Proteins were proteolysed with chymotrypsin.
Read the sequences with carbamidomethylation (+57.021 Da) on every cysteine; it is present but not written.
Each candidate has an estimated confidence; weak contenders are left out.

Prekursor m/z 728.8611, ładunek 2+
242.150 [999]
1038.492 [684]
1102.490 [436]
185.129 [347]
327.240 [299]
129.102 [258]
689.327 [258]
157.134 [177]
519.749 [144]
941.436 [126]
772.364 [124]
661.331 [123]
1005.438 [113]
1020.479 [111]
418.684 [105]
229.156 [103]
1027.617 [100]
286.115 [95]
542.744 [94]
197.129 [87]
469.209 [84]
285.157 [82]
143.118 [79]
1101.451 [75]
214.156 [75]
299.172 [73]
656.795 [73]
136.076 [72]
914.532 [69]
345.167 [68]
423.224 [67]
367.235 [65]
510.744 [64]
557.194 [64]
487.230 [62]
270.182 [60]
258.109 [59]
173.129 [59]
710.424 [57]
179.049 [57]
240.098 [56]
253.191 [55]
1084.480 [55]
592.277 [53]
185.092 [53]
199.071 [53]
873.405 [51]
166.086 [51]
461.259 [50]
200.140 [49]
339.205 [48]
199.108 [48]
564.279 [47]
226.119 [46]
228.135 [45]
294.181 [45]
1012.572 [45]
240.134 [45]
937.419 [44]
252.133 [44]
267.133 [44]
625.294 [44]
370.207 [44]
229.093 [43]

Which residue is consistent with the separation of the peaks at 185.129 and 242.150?
Taking the difference yields 57.021, in agreement with glycine (G), residue mass 57.021.

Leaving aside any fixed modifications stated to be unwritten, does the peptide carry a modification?
Yes; oxidation on M11.

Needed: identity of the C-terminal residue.
Phenylalanine, F.

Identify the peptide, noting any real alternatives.
IAGLPPVEEHM(ox)TF - very strong, 99%

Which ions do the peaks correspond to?
- 242.150: b3
- 1038.492: y9-CH4SO
- 1102.490: y9
- 185.129: b2
- 689.327: int. PPVEEH
- 157.134: a2
- 941.436: y8-CH4SO
- 1005.438: y8
- 542.744: y9-H2O 2+
- 214.156: a3
- 423.224: int. PPVE
- 487.230: y4-CH4SO
- 1084.480: y9-H2O
- 592.277: int. PVEEH
- 166.086: y1
- 339.205: int. AGLP
- 294.181: int. PPV
- 267.133: y2

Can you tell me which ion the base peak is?
Ion: b3. m/z: 242.150. Corresponds to the first 3 residues (IAG), charge 1+.

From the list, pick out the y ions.
y1, y2, y8 and y9.

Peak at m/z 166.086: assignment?
For m/z 166.086, the assignment is y1: the last residue (F), charge 1+.